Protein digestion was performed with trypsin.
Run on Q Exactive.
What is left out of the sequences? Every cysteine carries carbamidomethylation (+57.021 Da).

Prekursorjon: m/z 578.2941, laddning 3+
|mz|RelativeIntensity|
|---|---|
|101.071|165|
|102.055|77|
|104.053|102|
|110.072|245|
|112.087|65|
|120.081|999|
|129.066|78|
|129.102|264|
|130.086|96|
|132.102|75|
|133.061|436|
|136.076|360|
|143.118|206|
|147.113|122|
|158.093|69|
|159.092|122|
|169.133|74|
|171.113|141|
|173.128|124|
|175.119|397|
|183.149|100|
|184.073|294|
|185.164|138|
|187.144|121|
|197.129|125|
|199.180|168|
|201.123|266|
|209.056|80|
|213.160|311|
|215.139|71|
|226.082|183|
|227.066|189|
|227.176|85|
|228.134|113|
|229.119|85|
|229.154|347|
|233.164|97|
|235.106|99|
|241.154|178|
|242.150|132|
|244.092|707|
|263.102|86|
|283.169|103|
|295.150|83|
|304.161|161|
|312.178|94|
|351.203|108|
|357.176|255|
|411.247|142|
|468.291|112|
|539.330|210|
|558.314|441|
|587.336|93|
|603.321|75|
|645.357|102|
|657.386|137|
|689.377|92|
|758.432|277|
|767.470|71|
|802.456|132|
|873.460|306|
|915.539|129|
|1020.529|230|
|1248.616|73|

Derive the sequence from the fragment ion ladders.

The uncharged mass of the precursor at m/z 578.2941 (3+) is 1731.860 Da.

From a start of water plus a proton (19.018), the y ions read from the C-terminal end:
y1 175.119: +156.101 = R
y2 312.178: +137.059 = H
y3 411.247: +99.069 = V
y4 558.314: +147.067 = F
y5 657.386: +99.072 = V
y6 758.432: +101.046 = T
y7 873.460: +115.028 = D
y8 1020.529: +147.069 = F
MH+ minus the last y ion: 712.34 = an open gap

Series: b; read from: N-terminus; start: a proton (1.007):
b2 244.092: +243.085 = a gap that could be D + Q, or E + N, or G + W
b3 357.176: +113.084 = L/I

The complement of y 1020.529 lies 356.17 from b 357.176: an open gap

That gives [gap 243.085]L[gap 356.17]FDTVFVHR; these steps do not settle the rest. Each L may be isoleucine.

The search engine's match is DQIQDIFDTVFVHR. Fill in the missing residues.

243.085 = DQ (calculated 243.086)
356.17 = QDI (calculated 356.170)
Its calculated mass is 1731.858 Da, and the precursor gives 1731.860.

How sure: 0.99
Peak labels:
mz,ion
101.071,Q immonium
110.072,H immonium
112.087,R-NH3 immonium
120.081,F immonium
158.093,y1-NH3
173.128,internal TV-CO
175.119,y1
201.123,internal TV
226.082,b2-H2O
227.066,b2-NH3
229.119,internal DI
235.106,internal FD-CO
242.150,internal QI
244.092,b2
263.102,internal FD
295.150,y2-NH3
312.178,y2
357.176,b3
411.247,y3
558.314,y4
657.386,y5
758.432,y6
873.460,y7
1020.529,y8